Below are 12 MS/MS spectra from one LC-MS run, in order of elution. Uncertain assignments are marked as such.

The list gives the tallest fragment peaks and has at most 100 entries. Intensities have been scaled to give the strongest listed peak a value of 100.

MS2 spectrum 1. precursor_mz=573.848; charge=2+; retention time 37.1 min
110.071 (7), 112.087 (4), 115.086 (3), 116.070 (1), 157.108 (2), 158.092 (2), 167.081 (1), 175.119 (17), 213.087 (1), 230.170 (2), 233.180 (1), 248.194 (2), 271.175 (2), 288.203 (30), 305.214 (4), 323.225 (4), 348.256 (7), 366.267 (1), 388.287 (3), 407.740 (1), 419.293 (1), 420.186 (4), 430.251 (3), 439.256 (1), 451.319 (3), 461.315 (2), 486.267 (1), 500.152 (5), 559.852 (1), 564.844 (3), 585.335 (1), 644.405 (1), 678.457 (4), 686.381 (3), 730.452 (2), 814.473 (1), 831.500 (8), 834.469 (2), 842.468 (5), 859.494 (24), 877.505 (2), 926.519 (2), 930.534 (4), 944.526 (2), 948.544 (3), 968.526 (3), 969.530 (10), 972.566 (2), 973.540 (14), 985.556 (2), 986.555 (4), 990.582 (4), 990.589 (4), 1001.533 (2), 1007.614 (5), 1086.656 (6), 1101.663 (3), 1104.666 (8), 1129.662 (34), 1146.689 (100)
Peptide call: no confident match

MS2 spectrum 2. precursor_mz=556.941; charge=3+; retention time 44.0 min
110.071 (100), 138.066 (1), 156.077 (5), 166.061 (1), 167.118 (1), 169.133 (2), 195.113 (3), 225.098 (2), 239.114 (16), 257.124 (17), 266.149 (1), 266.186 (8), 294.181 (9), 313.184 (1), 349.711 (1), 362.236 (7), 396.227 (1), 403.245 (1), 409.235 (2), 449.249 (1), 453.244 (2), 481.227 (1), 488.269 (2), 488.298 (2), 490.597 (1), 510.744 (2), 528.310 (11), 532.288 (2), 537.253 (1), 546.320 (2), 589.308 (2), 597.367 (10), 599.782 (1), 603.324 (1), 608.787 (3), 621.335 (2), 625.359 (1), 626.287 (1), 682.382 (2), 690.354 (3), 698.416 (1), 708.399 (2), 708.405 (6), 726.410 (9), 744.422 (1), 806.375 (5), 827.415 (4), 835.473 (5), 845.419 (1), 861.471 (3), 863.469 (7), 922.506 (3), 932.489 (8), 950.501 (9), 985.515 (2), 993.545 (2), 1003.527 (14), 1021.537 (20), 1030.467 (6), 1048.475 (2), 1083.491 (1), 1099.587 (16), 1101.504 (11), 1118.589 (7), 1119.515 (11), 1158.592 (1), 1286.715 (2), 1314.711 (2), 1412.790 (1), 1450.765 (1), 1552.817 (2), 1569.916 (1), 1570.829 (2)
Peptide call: [TMTpro]-GPS[Phospho]PTHSAPPVHT
Est. probability: 99%
Calculated mass: 1667.7993 Da
Matched intensity: 69%
From protein: phosphatidylinositol-3,5-bisphosphate 3-phosphatase (Mtmr1, A0A8I5Y1D5)
Explained peaks: immonium H (110.071), b8-H3PO4 (1021.537), y2 (257.124), y2-H2O (239.114), b3-H3PO4 (528.310), b8 (1119.515), b8-H2O (1101.504), internal-PPV (294.181), b7-H3PO4 (950.501), b5-H3PO4 (726.410), b9-H3PO4 (1118.589), b1 (362.236), b6-H3PO4 (863.469), b7-H2O (1030.467), b5-H2O (806.375), y8-H2O (827.415), internal-PP (195.113), b9++ (608.787), y7-H2O (690.354), b11-H3PO4 (1314.711), b7 (1048.475), y4 (453.244), y6 (621.335), y5-H2O (532.288), internal-HS (225.098), b6++ (481.227), internal-PP-CO (167.118), y8 (845.419), y6-H2O (603.324), b3 (626.287), internal-APP (266.149), b9-H2O++ (599.782), b4-H3PO4 (625.359)

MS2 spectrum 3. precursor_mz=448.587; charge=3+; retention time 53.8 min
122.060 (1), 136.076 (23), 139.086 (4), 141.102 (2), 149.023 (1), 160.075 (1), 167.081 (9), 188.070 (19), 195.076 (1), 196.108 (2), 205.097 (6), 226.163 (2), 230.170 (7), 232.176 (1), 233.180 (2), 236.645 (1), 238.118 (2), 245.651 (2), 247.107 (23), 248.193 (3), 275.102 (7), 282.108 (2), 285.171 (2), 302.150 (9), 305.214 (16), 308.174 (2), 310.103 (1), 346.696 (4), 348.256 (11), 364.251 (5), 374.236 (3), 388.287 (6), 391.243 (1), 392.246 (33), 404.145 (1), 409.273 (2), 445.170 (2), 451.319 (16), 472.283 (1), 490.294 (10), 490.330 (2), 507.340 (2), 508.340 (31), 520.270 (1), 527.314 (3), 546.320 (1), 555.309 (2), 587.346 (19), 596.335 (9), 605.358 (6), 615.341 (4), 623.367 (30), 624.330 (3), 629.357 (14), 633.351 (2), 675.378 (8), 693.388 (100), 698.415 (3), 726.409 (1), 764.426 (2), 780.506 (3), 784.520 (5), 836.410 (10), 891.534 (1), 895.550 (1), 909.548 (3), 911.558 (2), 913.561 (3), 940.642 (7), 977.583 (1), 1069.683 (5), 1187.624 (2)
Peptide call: [TMTpro]-SYS[Dehydrated]PDGK[TMTpro]
Est. probability: 70%
Runners-up: [TMTpro]-SYSPD[Dehydrated]GK[TMTpro], probability 20%
Positional isomers that this scan does not fully resolve.
From protein: Matrin-3 (Matr3, P43244)
Explained peaks, assuming the first: b1 (392.246), y2 (508.340), y3 (623.367), immonium Y (136.076), y1 (451.319), tag ion (305.214), b5 (836.410), a3 (596.335), y3-H2O (605.358), a1 (364.251), b3 (624.330), a2 (527.314), b2 (555.309), internal-S[Dehydrated]PD (282.108), y2-H2O (490.330), internal-YS[Dehydrated]PD (445.170), y1++ (226.163)

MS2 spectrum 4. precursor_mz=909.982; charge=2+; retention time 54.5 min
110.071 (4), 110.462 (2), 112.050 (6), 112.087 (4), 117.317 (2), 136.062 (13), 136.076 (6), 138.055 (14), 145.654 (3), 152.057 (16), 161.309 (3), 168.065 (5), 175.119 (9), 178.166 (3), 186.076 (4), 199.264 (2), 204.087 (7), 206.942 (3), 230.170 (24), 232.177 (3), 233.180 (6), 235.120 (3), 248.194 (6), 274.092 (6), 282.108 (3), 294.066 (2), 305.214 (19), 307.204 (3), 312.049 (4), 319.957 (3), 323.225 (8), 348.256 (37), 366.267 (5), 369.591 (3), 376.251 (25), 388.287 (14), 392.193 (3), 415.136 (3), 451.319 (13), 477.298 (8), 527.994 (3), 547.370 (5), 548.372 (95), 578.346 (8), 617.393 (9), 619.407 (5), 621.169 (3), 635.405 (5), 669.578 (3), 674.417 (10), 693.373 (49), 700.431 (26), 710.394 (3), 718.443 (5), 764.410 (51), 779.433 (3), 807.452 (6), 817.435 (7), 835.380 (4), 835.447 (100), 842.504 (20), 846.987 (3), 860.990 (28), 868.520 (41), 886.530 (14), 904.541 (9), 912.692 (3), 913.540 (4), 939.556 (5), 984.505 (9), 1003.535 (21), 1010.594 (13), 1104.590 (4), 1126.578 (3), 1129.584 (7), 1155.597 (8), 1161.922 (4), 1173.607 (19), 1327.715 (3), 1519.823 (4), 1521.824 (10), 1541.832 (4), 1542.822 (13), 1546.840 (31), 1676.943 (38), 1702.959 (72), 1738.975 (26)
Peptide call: [TMTpro]-ATTDAAPATS[Phospho]PK[TMTpro]
Est. probability: 90%
Runners-up: [TMTpro]-ATTDAAPAT[Phospho]SPK[TMTpro], probability 10%
Positional isomers that this scan does not fully resolve.
Calculated mass: 1817.9421 Da
Matched intensity: 47%
From protein: Neuromodulin (Gap43, P07936)
Explained peaks, assuming the first: b6 (835.447), y2 (548.372), b5 (764.410), b4 (693.373), a1 (348.256), parent-H3PO4++ (860.990), b1 (376.251), b8 (1003.535), b10-H3PO4 (1173.607), tag ion (305.214), y6-H3PO4 (886.530), y1 (451.319), y3-H3PO4 (617.393), y6 (984.505), b3 (578.346), b2 (477.298), b6-H2O (817.435), a6 (807.452), y4-H3PO4 (718.443), b9 (1104.590), y8 (1126.578)

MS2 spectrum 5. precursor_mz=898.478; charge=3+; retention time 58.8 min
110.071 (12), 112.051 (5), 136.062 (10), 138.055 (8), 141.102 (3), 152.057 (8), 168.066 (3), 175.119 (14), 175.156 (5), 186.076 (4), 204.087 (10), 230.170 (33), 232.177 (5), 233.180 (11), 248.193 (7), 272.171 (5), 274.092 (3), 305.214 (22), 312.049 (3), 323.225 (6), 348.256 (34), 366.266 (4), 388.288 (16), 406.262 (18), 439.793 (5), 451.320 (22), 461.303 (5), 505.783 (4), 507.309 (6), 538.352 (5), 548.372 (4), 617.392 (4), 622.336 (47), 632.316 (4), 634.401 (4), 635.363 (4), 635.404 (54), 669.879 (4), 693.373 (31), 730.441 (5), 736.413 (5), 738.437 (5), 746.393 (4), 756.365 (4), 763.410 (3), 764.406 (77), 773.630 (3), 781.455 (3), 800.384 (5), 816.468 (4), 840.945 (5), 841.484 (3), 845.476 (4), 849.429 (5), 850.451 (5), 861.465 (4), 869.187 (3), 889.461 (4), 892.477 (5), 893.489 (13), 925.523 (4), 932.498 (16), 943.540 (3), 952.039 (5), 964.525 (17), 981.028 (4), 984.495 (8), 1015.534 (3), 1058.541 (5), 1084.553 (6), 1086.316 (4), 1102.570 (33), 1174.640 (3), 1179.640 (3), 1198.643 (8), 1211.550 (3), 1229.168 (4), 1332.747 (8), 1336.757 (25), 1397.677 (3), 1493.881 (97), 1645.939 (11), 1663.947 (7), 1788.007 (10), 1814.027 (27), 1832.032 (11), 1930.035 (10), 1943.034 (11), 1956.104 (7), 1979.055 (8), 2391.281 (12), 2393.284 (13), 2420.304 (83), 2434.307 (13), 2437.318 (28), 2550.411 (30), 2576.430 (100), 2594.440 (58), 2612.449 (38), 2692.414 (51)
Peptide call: [TMTpro]-TTDAAPATS[Phospho]PK[TMTpro]AEEPSK[TMTpro]
Est. probability: 85%
Runners-up: [TMTpro]-TTDAAPAT[Phospho]SPK[TMTpro]AEEPSK[TMTpro], probability 15%
Positional isomers that this scan does not fully resolve.
Calculated mass: 2692.4142 Da
Matched intensity: 36%
From protein: Neuromodulin (Gap43, P07936)
Explained peaks, assuming the first: y8 (1493.881), b5 (764.406), y3 (635.404), b3 (622.336), b9-H3PO4 (1102.570), b4 (693.373), tag ion (305.214), y1 (451.320), b1 (406.262), y6 (964.525), b7 (932.498), y5 (893.489), y10-H3PO4 (1663.947), b2 (507.309), y2 (538.352), a5 (736.413), y8-H2O++ (738.437), internal-PK[TMTpro]AE (730.441), parent-H2O+++ (892.477), y13-H3PO4++ (952.039), b14-H3PO4++ (981.028), b6 (861.465), b5-H2O (746.393), b11-H3PO4++ (816.468), y3-H2O (617.392), b8-H2O (1015.534)

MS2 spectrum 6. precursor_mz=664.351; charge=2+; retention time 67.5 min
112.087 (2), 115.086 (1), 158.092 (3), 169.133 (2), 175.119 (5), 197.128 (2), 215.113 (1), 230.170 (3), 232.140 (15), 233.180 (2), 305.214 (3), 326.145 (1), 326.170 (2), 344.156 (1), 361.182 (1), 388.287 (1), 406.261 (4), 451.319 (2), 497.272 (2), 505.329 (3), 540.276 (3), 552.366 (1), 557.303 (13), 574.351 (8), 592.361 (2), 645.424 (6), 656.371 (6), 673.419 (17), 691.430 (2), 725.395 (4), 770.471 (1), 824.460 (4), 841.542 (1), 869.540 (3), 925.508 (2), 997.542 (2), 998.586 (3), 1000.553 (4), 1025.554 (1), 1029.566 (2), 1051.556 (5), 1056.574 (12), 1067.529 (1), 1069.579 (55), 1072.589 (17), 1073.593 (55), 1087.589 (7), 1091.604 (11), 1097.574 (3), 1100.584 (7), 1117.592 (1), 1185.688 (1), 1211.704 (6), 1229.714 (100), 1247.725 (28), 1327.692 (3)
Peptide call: [TMTpro]-TVS[Phospho]VPVEGR
Est. probability: 99%
Calculated mass: 1326.6869 Da
Matched intensity: 24%
Explained peaks: b4-H3PO4 (673.419), y2 (232.140), y5 (557.303), b3-H3PO4 (574.351), y6 (656.371), y1 (175.119), b1 (406.261), y8-H3PO4 (824.460), y7-H3PO4 (725.395), parent (1327.692), b7-H3PO4 (998.586), y5-NH3 (540.276), b6-H3PO4 (869.540), tag ion (305.214), b2 (505.329), y1-NH3 (158.092), internal-PVE (326.170), immonium R-NH3 (112.087), y3 (361.182), b5-H3PO4 (770.471), y2-NH3 (215.113), y3-NH3 (344.156)

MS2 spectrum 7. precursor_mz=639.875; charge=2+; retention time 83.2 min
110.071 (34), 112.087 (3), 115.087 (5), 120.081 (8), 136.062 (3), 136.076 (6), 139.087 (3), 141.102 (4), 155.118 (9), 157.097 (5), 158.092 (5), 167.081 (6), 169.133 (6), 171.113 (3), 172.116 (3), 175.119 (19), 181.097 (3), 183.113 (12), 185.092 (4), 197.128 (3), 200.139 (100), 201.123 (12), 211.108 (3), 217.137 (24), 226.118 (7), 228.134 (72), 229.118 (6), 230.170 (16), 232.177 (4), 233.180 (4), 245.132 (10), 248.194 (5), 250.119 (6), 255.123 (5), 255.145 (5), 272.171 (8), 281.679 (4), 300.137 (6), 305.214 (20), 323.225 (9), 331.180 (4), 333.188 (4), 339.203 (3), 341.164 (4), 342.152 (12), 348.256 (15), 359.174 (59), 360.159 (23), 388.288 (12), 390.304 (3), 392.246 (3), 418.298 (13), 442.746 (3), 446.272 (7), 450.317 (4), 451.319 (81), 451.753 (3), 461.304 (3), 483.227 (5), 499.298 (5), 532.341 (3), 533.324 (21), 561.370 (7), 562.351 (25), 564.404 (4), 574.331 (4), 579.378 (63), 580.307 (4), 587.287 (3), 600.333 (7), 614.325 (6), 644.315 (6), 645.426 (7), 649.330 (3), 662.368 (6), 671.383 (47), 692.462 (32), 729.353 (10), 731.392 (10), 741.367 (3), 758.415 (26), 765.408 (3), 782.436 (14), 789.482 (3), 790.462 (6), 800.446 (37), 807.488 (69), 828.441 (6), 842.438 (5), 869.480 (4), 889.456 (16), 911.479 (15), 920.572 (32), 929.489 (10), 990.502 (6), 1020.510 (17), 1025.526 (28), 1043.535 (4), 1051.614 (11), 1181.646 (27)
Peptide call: NLMIDIQK[TMTpro]
Est. probability: 99%
Calculated mass: 1277.7338 Da
Matched intensity: 51%
From protein: Cell adhesion molecule 1 (Cadm1, Q6AYP5)
Explained peaks: a2 (200.139), y1 (451.319), b2 (228.134), y4 (807.488), y2 (579.378), b3 (359.174), y3 (692.462), y5 (920.572), y2-NH3 (562.351), internal-LM-CO (217.137), internal-MID (360.159), tag ion (305.214), internal-ID-CO (201.123), b3-NH3 (342.152), y6 (1051.614), internal-LM (245.132), y2-H2O (561.370), internal-ID (229.118), y4-NH3 (790.462), a3 (331.180), b3-H2O (341.164), b2-NH3 (211.108), y4-H2O (789.482), b5 (587.287)

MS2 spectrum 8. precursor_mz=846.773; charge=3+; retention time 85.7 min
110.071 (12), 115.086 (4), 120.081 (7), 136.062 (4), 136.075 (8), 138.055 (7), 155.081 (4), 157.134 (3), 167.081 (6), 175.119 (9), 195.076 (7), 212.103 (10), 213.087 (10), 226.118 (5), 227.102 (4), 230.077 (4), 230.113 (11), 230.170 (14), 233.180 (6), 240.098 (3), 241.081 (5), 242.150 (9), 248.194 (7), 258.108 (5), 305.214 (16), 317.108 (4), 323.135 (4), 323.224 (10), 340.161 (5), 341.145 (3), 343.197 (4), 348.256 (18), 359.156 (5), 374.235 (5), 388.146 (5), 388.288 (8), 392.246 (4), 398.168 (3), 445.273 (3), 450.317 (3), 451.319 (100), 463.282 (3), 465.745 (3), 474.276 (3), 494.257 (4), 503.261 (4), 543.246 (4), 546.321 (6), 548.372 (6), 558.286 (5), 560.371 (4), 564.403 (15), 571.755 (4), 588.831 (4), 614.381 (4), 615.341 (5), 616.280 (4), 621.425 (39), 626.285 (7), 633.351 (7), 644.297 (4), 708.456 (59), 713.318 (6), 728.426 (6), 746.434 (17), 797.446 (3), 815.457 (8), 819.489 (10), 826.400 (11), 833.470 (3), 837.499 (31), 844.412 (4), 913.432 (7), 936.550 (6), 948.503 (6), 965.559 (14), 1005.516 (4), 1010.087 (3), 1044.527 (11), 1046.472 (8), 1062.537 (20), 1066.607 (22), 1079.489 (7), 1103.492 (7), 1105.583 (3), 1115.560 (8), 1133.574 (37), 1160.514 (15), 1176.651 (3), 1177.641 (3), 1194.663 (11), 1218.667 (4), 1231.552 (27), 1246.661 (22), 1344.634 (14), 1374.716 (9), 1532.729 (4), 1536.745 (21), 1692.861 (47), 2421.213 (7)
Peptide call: [TMTpro]-SAT[Phospho]SLSN[Deamidated]GGAIQTQESGIK[TMTpro]
Est. probability: 90%
Calculated mass: 2537.2871 Da
Matched intensity: 64%
Explained peaks: y1 (451.319), y4 (708.456), y3 (621.425), b10-H3PO4 (1133.574), y5 (837.499), b10 (1231.552), y7 (1066.607), b11-H3PO4 (1246.661), b9-H3PO4 (1062.537), b5-H3PO4 (746.434), tag ion (305.214), b9 (1160.514), y2 (564.403), b11 (1344.634), y6 (965.559), b5-H2O (826.400), y8 (1194.663), internal-QT (230.113), internal-QT-H2O (212.103), y5-H2O (819.489), b12-H3PO4 (1374.716), internal-IQ (242.150), b7 (1046.472), b6-H2O (913.432), b8 (1103.492), b3-H2O (626.285), b4-H3PO4 (633.351), b7-H3PO4 (948.503), b3-H3PO4 (546.321), b4-H2O (713.318), internal-QE (258.108), internal-TQE (359.156), b1 (392.246), b5 (844.412), y8-H2O++ (588.831), b3 (644.297), internal-IQT (343.197), internal-SN[Deamidated]GG (317.108), b8-H3PO4 (1005.516), internal-N[Deamidated]GG (230.077), y8-NH3 (1177.641), internal-QE-H2O (240.098), internal-TQE-H2O (341.145), b6-H3PO4 (833.470), b2-H2O (445.273), y8-H2O (1176.651), y6-H2O++ (474.276), b2 (463.282)

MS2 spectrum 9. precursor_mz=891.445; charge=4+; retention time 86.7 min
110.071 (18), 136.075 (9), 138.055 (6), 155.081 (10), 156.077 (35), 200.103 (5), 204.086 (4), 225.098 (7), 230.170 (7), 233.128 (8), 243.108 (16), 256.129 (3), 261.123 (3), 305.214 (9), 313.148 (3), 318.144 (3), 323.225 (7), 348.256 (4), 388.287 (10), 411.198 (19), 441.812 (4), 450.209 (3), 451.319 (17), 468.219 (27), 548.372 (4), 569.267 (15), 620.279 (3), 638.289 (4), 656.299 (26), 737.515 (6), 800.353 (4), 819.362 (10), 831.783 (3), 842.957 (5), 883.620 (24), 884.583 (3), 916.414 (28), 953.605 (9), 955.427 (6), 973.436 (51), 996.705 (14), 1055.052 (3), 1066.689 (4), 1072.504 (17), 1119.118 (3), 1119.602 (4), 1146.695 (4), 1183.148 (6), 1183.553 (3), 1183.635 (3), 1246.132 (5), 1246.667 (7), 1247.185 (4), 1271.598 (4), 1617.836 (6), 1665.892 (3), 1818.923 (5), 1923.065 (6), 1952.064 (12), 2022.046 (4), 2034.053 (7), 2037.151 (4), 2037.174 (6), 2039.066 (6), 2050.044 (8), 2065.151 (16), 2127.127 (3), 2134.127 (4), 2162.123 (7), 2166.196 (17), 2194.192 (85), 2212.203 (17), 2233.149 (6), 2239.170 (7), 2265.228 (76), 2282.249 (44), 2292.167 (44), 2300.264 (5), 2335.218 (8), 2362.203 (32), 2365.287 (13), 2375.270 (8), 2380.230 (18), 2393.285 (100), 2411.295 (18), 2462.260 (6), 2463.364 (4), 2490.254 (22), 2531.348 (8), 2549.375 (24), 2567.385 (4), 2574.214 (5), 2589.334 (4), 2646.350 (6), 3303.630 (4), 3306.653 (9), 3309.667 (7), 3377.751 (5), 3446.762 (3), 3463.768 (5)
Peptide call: [TMTpro]-K[TMTpro]FS[Phospho]LQERPAGSC[Carbamidomethyl]LEAQVGPYSTGPASH
Est. probability: 90%
Runners-up: [TMTpro]-K[TMTpro]FSLQERPAGS[Phospho]C[Carbamidomethyl]LEAQVGPYSTGPASH, probability 10%
Positional isomers that this scan does not fully resolve.
Calculated mass: 3561.7573 Da
Matched intensity: 60%
From protein: Calcium/calmodulin-dependent protein kinase kinase 1 (Camkk1, P97756)
Explained peaks, assuming the first: b16-H3PO4 (2393.285), b14-H3PO4 (2194.192), b15-H3PO4 (2265.228), y10 (973.436), b14 (2292.167), y1 (156.077), y9 (916.414), y5 (468.219), y7 (656.299), b18-H3PO4 (2549.375), y4 (411.198), immonium H (110.071), y11 (1072.504), b13-H3PO4 (2065.151), y2 (243.108), y6 (569.267), b12-H3PO4 (1952.064), y8 (819.362), internal-GP (155.081), b3-H3PO4 (953.605), tag ion (305.214), immonium Y (136.075), b12 (2050.044), internal-PY-CO (233.128), y2-H2O (225.098), b1 (737.515), y10-H2O (955.427), internal-AQ (200.103), b16++ (1246.132), b25-NH3 (3303.630), a12 (2022.046), b4-H3PO4 (1066.689), y7-H2O (638.289), y13 (1271.598), internal-PY (261.123), internal-PAGS (313.148), y5-H2O (450.209), b2 (884.583), internal-GPY (318.144), internal-TGP (256.129)

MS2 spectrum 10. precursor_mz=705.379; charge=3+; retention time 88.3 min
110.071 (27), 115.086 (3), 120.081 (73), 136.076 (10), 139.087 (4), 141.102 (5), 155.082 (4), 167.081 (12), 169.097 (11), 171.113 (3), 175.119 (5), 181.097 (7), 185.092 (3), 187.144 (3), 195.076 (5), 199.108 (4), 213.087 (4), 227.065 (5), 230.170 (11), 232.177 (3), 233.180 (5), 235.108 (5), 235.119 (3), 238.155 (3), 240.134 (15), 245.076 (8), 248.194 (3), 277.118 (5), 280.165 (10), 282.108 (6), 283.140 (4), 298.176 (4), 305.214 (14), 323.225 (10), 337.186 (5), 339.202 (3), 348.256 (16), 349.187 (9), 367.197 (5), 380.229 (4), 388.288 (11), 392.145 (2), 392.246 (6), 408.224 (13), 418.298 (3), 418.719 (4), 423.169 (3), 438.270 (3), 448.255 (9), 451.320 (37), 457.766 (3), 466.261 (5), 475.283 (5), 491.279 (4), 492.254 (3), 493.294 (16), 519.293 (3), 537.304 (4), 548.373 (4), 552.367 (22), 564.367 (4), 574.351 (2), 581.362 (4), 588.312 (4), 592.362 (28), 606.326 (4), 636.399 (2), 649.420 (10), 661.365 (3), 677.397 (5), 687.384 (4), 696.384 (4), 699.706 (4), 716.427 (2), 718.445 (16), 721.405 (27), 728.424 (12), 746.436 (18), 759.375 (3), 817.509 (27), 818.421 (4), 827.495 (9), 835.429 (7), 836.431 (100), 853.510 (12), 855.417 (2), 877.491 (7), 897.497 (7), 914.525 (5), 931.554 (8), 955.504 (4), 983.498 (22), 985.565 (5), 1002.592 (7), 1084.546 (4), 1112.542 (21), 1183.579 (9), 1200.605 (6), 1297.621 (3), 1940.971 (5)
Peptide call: [TMTpro]-STVEDFEANVS[Dehydrated]PTK[TMTpro]
Est. probability: 90%
Calculated mass: 2113.1188 Da
Matched intensity: 61%
Explained peaks: b5 (836.431), immonium F (120.081), y1 (451.320), b3 (592.362), y5 (817.509), b4 (721.405), y2 (552.367), b6 (983.498), b7 (1112.542), b2 (493.294), y4 (718.445), tag ion (305.214), internal-S[Dehydrated]P (167.081), internal-VS[Dehydrated] (169.097), y3 (649.420), b8 (1183.579), y6 (931.554), internal-ED (245.076), internal-PT-H2O (181.097), y7 (1002.592), b1 (392.246), y6-NH3 (914.525), internal-VS[Dehydrated]-CO (141.102), y7-NH3 (985.565), internal-FE (277.118), b2-H2O (475.283), internal-ED-H2O (227.065), internal-VS[Dehydrated]PT (367.197), parent-NH3+++ (699.706), a6 (955.504), a3 (564.367), internal-S[Dehydrated]P-CO (139.087), internal-PT (199.108), a7 (1084.546), b5-H2O (818.421), internal-NVS[Dehydrated] (283.140), internal-PT-CO (171.113), b9 (1297.621), y6-NH3++ (457.766), internal-EDF (392.145), b3-H2O (574.351)

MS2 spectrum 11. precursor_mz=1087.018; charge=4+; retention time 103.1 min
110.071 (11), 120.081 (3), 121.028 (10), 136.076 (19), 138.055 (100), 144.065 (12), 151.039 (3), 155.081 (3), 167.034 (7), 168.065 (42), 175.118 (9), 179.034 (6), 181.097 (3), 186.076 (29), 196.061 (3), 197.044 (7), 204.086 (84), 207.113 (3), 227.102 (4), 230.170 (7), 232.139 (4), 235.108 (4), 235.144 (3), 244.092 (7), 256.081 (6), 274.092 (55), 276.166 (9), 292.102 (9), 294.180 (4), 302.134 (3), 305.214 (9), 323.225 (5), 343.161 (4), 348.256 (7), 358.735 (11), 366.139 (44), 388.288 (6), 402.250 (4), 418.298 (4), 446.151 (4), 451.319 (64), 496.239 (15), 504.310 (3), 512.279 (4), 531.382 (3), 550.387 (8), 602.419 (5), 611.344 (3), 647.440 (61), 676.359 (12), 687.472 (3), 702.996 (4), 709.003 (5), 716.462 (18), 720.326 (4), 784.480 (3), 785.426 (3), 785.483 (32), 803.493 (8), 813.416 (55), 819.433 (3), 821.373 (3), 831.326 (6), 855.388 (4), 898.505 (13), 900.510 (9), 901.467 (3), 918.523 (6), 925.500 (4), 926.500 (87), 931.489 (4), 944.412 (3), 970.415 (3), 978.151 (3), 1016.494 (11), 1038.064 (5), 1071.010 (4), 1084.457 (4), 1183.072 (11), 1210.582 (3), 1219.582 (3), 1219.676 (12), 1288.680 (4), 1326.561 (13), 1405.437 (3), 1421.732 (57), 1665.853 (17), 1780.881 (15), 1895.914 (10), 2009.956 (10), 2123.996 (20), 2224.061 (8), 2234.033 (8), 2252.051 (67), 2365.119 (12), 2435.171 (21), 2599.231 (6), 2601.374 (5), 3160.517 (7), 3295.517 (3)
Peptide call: [TMTpro]-AQGDHLPPVSDPFDN[Deamidated]NNQIAYVDQSDSVDS[Phospho]SPVK[TMTpro]
Est. probability: 75%
Runners-up: [TMTpro]-AQGDHLPPVSDPFDNN[Deamidated]NQIAYVDQSDSVDS[Phospho]SPVK[TMTpro], probability 10%
From protein: ubiquitinyl hydrolase 1 (Usp31, D3ZU27)
Explained peaks, assuming the first: b6 (926.500), b18 (2252.051), y1 (451.319), y3 (647.440), b11 (1421.732), b5 (813.416), b17 (2123.996), immonium Y (136.076), y4-H2O (716.462), b13 (1665.853), b14 (1780.881), internal-PPVSD (496.239), a6 (898.505), b19 (2365.119), b4 (676.359), b9 (1219.676), y4-H2O++ (358.735), immonium H (110.071), b19++ (1183.072), y6 (1016.494), b16 (2009.956), b15 (1895.914), tag ion (305.214), y5-H3PO4 (803.493), y2 (550.387), a18 (2224.061), b18-H2O (2234.033), a1 (348.256), internal-DQ (244.092), y6-H3PO4 (918.523), b21 (2599.231), y5-H3PO4++ (402.250), internal-AY (235.108), internal-DQSD (446.151), b7++ (512.279), internal-PPV (294.180), internal-VDQ (343.161), a5 (785.426), y5 (901.467), internal-AY-CO (207.113), immonium F (120.081), b2 (504.310), internal-VSD (302.134)

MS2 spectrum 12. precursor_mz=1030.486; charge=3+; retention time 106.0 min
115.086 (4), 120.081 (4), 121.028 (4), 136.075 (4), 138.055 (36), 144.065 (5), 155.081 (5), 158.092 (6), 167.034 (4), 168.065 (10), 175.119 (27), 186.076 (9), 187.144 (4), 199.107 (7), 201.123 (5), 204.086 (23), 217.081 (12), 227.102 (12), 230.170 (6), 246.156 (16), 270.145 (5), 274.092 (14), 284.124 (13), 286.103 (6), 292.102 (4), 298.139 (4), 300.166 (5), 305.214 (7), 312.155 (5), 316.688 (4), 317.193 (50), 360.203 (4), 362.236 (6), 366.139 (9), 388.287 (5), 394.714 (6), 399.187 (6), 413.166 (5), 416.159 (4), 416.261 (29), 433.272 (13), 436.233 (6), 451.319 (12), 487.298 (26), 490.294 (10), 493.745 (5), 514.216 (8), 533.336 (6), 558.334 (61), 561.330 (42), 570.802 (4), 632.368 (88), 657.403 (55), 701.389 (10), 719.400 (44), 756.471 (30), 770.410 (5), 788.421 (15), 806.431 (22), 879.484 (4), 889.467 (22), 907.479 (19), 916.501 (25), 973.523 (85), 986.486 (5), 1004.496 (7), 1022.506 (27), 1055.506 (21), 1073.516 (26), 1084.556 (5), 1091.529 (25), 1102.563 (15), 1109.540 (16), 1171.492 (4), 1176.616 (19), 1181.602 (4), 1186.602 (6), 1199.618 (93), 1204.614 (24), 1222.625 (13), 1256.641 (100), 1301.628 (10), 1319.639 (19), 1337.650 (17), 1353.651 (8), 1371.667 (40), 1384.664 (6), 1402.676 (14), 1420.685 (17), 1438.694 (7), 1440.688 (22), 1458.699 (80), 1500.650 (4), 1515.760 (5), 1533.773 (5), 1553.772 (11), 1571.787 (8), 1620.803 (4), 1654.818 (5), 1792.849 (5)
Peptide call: [TMTpro]-GAGAASSTDSLDTLS[Phospho]N[Deamidated]GPEGC[Carbamidomethyl]VVAAVAAR
Est. probability: 90%
Calculated mass: 3088.4345 Da
Matched intensity: 74%
From protein: Neurofilament heavy chain (Nefh, F1LRZ7)
Explained peaks: y13 (1256.641), y12 (1199.618), b5 (632.368), y10 (973.523), y6 (558.334), y7 (657.403), y3 (317.193), b6 (719.400), b4 (561.330), y14 (1371.667), y8 (756.471), y4 (416.261), y1 (175.119), b9 (1022.506), y5 (487.298), b10-H2O (1091.529), y9 (916.501), b11-H2O (1204.614), b7 (806.431), b8-H2O (889.467), y15-H3PO4 (1440.688), b12-H2O (1319.639), b8 (907.479), b12 (1337.650), b13-H2O (1420.685), b10 (1109.540), y2 (246.156), b7-H2O (788.421), y11 (1102.563), b11 (1222.625), b2 (433.272), internal-GPE (284.124), internal-PE (227.102), internal-TD (217.081), y16-H3PO4 (1553.772), b6-H2O (701.389), b3 (490.294), y14-H2O (1353.651), internal-PE-CO (199.107), b13 (1438.694), tag ion (305.214), b9-H2O (1004.496), y1-NH3 (158.092), a4 (533.336), b1 (362.236), y17-H3PO4 (1654.818), b14-H2O (1533.773), b17-H3PO4 (1792.849), y3-NH3 (300.166), internal-SL (201.123), internal-GP (155.081), y11-H2O (1084.556), y12-H2O (1181.602), b15-H3PO4 (1620.803), a8 (879.484)

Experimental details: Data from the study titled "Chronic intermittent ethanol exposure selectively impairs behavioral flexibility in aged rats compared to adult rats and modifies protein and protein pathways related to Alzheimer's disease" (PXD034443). Sample source (organism): Rattus norvegicus. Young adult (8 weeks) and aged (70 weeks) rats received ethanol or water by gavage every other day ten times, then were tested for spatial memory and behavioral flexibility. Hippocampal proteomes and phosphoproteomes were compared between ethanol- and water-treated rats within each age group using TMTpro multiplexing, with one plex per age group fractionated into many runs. Enzymatic digestion was performed using trypsin. Mass spectrometer: Q Exactive HF.